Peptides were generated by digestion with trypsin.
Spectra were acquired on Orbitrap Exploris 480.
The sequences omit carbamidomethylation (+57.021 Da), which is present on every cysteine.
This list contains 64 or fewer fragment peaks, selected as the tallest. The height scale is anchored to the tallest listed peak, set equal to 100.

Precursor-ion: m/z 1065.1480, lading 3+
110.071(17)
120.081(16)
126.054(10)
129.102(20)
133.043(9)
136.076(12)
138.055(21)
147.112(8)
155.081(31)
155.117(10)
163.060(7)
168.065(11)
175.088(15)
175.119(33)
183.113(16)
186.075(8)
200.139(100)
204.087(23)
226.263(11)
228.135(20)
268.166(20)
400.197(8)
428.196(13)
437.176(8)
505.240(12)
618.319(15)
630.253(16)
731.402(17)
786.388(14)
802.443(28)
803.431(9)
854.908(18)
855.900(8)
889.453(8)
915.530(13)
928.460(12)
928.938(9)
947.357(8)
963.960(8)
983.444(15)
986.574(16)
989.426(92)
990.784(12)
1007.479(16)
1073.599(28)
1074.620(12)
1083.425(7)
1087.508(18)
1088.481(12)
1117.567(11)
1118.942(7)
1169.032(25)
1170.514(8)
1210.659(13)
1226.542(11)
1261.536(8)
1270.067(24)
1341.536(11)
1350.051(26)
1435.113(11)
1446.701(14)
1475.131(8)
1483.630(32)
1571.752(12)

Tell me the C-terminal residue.
Arginine, R.

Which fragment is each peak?
imm(H) (110.071) | imm(F) (120.081) | imm(C(cam)) (133.043) | imm(Y) (136.076) | int. PG (155.081) | y1 (175.119) | a2 (200.139) | b2 (228.135) | int. LPG (268.166) | int. PGLC (428.196) | y4 (505.240) | y5 (618.319) | int. PGLCSD (630.253) | y6 (731.402) | y14(2+) (786.388) | y7 (802.443) | y15(2+) (854.908) | y8 (915.530) | y16(2+) (928.460) | y17(2+) (963.960) | y9 (986.574) | y18(2+) (1007.479) | y10 (1073.599) | y19(2+) (1087.508) | y20(2+) (1169.032) | y11 (1210.659) | y21(2+) (1226.542) | y22-NH3(2+) (1261.536) | y22(2+) (1270.067) | y23-NH3(2+) (1341.536) | y23(2+) (1350.051) | y25(2+) (1435.113) | y26-NH3(2+) (1475.131) | y26(2+) (1483.630) | y14 (1571.752)

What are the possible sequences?
NLPGLCSDYCSAFHSNCHSAIALLTNDR (0.99)

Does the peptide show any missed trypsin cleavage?
None.